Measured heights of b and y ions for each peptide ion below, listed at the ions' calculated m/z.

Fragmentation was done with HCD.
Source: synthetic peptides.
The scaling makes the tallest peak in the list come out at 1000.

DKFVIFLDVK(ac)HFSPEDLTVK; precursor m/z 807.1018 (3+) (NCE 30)
147.113	240 y1
244.129	530 b2
246.181	180 y2
347.229	110 y3
391.198	520 b3
401.221	20 y7(2+)
460.313	190 y4
490.266	440 b4
575.340	150 y5
586.801	170 y10(2+)
603.350	210 b5
671.854	90 y11(2+)
692.885	40 b11(2+)
721.388	160 y12(2+)
750.419	70 b6
766.419	30 b12(2+)
778.901	270 y13(2+)
801.435	470 y7
835.443	290 y14(2+)
863.503	30 b7
888.467	420 y8
908.978	850 y15(2+)
965.520	1000 y16(2+)
978.529	30 b8
980.496	70 b16(2+)
1015.054	770 y17(2+)
1035.536	410 y9
1077.598	30 b9
1088.588	720 y18(2+)
1172.595	430 y10
1247.703	60 b10
1342.700	100 y11
1556.796	40 y13

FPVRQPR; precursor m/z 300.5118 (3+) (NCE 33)
175.119	1000 y1
272.172	220 y2
278.669	70 y4(2+)
328.204	530 y5(2+)
376.730	990 y6(2+)
400.230	210 y3

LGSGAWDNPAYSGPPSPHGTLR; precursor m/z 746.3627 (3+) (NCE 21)
481.264	600 y9(2+)
509.775	200 y10(2+)
553.291	200 y11(2+)
718.868	800 y14(2+)
775.889	400 y15(2+)
833.403	800 y16(2+)
926.442	1000 y17(2+)
961.961	200 y18(2+)
990.472	200 y19(2+)
1062.498	200 y21(2+)

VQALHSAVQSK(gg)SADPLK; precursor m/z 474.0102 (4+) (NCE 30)
147.113	350 y1
228.134	240 b2
260.197	100 y2
275.161	40 b5(2+)
299.171	60 b3
354.195	60 b7(2+)
357.250	1000 y3
403.730	60 b8(2+)
412.255	40 b4
436.745	30 y7(2+)
467.759	30 b9(2+)
472.277	120 y4
480.261	120 y8(2+)
494.595	30 y13(3+)
543.314	190 y5
545.281	20 b15(3+)
549.314	30 b5
555.969	50 y15(3+)
598.655	20 y16(3+)
630.346	820 y6
632.344	50 b11(2+)
707.383	260 b7
741.389	50 y13(2+)
806.452	120 b8
872.484	60 y7
934.510	50 b9
959.516	160 y8
1087.574	40 y9

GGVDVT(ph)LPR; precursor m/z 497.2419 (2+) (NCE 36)
115.050	130 b2
175.119	330 y1
214.119	330 b3
272.172	1000 y2
329.146	400 b4
385.256	390 y3
780.365	160 y6

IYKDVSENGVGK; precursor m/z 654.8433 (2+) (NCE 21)
147.113	60 y1
204.134	200 y2
277.155	210 b2
360.224	50 y4
405.250	80 b3
516.770	1000 y10(2+)
520.277	190 b4
598.301	470 y11(2+)
603.310	50 y6
619.345	260 b5
690.342	280 y7
789.410	150 y8
835.420	50 b7
904.437	570 y9
1032.532	300 y10
1105.552	60 b10

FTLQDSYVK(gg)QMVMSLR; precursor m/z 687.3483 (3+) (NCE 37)
175.119	330 y1
249.123	320 b2
288.203	140 y2
375.235	330 y3
490.266	40 b4
506.276	630 y4
553.794	70 y8(2+)
603.328	40 y9(2+)
605.344	710 y5
736.384	900 y6
864.443	1000 y7
1106.581	520 y8
1205.649	190 y9
1368.713	100 y10
1455.745	80 y11
1570.772	90 y12

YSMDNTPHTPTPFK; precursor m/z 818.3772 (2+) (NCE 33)
147.113	360 y1
251.103	420 b2
294.181	210 y2
382.143	30 b3
391.234	1000 y3
414.224	40 y7(2+)
462.751	90 y8(2+)
492.282	90 y4
497.170	120 b4
570.296	30 y10(2+)
589.334	600 y5
611.213	50 b5
627.809	70 y11(2+)
690.382	330 y6
693.330	110 y12(2+)
712.261	70 b6
736.846	80 y13(2+)
827.441	130 y7
924.494	850 y8
946.372	70 b8
1025.542	110 y9
1047.420	100 b9
1139.584	130 y10
1144.473	10 b10
1245.521	80 b11
1254.611	160 y11
1385.652	60 y12
1472.684	40 y13
1489.642	20 b13

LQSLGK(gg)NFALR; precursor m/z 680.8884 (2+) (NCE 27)
175.119	90 y1
242.150	430 b2
288.203	50 y2
329.182	190 b3
359.240	70 y3
431.748	10 y6(2+)
442.266	20 b4
460.259	60 y7(2+)
516.801	50 y8(2+)
560.317	260 y9(2+)
620.352	130 y5
624.346	140 y10(2+)
741.425	50 b6
855.468	20 b7
862.489	90 y6
919.511	540 y7
1002.537	20 b8
1032.595	240 y8
1073.574	10 b9
1119.627	1000 y9
1186.658	20 b10

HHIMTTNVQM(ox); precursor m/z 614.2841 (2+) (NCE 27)
166.053	1000 y1
275.125	110 b2
294.112	370 y2
388.209	150 b3
393.180	80 y3
418.198	90 b7(2+)
467.732	160 b8(2+)
519.250	130 b4
531.761	100 b9(2+)
620.297	90 b5
721.345	130 b6
835.388	400 b7
934.456	900 b8
1062.515	380 b9